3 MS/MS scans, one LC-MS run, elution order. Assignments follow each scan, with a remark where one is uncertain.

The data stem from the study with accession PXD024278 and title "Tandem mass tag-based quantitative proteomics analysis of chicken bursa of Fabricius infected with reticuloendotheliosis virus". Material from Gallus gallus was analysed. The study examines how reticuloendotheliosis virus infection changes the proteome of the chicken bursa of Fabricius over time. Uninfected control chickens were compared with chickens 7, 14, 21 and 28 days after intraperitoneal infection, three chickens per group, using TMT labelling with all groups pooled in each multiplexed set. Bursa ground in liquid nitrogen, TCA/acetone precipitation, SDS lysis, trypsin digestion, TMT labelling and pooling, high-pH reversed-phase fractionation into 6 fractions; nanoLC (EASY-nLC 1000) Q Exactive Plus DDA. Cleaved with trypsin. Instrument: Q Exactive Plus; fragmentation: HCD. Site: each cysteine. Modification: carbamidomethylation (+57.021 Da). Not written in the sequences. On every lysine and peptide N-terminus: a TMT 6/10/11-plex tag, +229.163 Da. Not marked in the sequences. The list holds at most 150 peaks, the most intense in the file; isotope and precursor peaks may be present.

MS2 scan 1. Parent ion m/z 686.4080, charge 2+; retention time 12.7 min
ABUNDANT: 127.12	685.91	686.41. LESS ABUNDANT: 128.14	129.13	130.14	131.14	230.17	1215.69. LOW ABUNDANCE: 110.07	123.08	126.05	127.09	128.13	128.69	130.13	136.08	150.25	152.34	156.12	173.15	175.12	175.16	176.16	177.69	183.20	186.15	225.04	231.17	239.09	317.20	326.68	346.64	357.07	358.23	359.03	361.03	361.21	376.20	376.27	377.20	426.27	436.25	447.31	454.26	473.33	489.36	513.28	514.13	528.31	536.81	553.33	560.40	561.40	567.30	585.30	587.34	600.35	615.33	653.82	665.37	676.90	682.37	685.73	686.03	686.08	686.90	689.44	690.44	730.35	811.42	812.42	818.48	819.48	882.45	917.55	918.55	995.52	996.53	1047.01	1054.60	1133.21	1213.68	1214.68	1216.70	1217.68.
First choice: SHVEEALK selected as M+1 [99%]
Matched peaks:
immonium H 110.07
tag reporter 127.12
tag reporter 128.13
tag reporter 128.14
tag reporter 129.13
tag reporter 130.13
tag reporter 130.14
tag reporter 131.14
tag ion 230.17
tag ion isotope 231.17
b1 317.20
y1 376.27
a2 426.27
b2-H2O 436.25
b2 454.26
y2 489.36
b3 553.33
y3 560.40
y3 isotope 561.40
p-H2O^2 676.90
b4 682.37
p^2 685.91
p^2 isotope 686.41
y4 689.44
b5 811.42
b5 isotope 812.42
y5 818.48
y5 isotope 819.48
b6 882.45
y6 917.55
b7 995.52
b7 isotope 996.53
y7 1054.60

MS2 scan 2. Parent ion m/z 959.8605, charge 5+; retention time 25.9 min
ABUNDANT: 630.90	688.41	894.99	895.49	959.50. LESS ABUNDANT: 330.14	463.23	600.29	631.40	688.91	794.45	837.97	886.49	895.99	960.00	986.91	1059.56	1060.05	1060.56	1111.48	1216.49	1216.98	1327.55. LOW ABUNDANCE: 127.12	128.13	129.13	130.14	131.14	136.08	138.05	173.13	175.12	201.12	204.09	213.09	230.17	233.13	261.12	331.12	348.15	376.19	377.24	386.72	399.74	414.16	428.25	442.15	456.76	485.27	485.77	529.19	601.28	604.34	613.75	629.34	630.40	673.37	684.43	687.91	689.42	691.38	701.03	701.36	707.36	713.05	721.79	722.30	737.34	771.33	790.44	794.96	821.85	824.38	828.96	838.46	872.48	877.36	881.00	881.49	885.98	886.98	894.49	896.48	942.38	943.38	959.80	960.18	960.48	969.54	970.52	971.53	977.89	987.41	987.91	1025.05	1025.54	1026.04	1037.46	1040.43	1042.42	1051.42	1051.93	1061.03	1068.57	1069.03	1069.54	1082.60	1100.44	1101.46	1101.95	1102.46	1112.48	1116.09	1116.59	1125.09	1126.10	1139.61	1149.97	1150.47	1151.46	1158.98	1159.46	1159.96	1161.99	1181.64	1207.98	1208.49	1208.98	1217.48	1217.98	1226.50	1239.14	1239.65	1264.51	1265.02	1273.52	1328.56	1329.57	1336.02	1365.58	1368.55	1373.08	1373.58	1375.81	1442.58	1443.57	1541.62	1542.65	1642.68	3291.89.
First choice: SSISSVLKDPDSNPYSLLDNTESDQTVDTDASESHHSSNR selected as M+2 [98%]
Matched peaks:
tag reporter 127.12
tag reporter 128.13
tag reporter 129.13
tag reporter 130.14
tag reporter 131.14
immonium Y 136.08
SI-CO internal 173.13
y1 175.12
SI internal 201.12
DP internal 213.09
tag ion 230.17
PY-CO internal 233.13
PY internal 261.12
PYS-H2O internal 330.14
DNT internal 331.12
PYS internal 348.15
y3 376.19
PDSN internal 414.16
y4 463.23
y5 600.29
b4 604.34
y11^2 613.75
b8^2 630.90
b8^2 isotope 631.40
b5-H2O 673.37
b9^2 688.41
b9^2 isotope 688.91
b9^2 2nd isotope 689.42
b5 691.38
y13^2 721.79
y13^2 isotope 722.30
y6 737.34
y14^2 771.33
b6 790.44
b11^2 794.45
b11^2 isotope 794.96
y15^2 821.85
y7 824.38
b12-H2O^2 828.96
b12^2 837.97
b12^2 isotope 838.46
y16-NH3^2 877.36
b13-H2O^2 885.98
b13-NH3^2 886.49
b13^2 894.99
b13^2 isotope 895.49
b13^2 2nd isotope 895.99
y17^2 943.38
y18-H2O^2 977.89
y18^2 986.91
y18^2 isotope 987.41
y18^2 2nd isotope 987.91
b15^2 1025.05
y9 1040.43
y19-H2O^2 1042.42
y19^2 1051.42
y19^2 isotope 1051.93
b16-H2O^2 1059.56
b16-H2O^2 isotope 1060.05
b16^2 1068.57
y20^2 1101.95
y20^2 isotope 1102.46
y10 1111.48
y10 isotope 1112.48
b17-H2O^2 1116.09
b17-H2O^2 isotope 1116.59
b17^2 1125.09
y21-H2O^2 1149.97
y21-NH3^2 1150.47
y21^2 1158.98
b18^2 1181.64
y22-NH3^2 1207.98
y22-NH3^2 isotope 1208.49
y22^2 1216.49
y11 1226.50
b19^2 1239.14
b19^2 isotope 1239.65
y23-NH3^2 1264.51
y23-NH3^2 isotope 1265.02
y12 1327.55
y12 isotope 1328.56
y12 2nd isotope 1329.57
y25^2 1373.08
y25^2 isotope 1373.58
b9 1375.81
y13 1442.58
y14 1541.62
y15 1642.68

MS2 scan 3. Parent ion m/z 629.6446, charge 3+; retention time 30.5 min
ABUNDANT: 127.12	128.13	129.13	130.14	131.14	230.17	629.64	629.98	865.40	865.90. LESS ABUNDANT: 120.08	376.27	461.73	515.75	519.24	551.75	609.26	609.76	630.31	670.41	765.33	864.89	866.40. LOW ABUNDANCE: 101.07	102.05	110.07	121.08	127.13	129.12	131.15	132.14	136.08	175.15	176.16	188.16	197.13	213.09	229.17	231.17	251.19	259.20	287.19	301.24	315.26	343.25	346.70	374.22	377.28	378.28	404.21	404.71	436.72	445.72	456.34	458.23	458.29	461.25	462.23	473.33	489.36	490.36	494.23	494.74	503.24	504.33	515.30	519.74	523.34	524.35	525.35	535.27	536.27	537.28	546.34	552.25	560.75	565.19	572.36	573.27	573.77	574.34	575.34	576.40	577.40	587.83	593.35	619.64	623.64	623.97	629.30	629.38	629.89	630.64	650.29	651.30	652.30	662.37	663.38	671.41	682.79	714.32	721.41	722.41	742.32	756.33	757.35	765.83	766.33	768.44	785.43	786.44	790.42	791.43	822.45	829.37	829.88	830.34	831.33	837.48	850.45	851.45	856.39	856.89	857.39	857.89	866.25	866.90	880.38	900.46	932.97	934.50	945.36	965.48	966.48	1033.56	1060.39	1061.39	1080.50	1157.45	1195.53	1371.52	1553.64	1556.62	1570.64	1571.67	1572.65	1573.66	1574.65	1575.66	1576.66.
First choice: unknown